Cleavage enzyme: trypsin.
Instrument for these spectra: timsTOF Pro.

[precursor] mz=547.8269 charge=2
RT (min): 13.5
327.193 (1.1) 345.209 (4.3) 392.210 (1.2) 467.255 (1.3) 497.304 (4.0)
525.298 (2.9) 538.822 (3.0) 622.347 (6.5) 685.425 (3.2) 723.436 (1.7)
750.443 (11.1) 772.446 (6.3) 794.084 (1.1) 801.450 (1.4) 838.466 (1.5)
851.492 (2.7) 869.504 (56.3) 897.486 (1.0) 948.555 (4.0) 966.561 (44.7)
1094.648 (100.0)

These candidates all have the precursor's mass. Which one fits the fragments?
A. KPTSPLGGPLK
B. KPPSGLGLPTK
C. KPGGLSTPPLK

The answer is B.

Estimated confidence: 99%
Interpreted peaks:
345.209 y3
467.255 b5
497.304 y5-H2O
525.298 internal PSGLGL
538.822 parent-H2O++
685.425 y7
750.443 b8
772.446 y8
851.492 y9-H2O
869.504 y9
948.555 b10
966.561 y10
1094.648 parent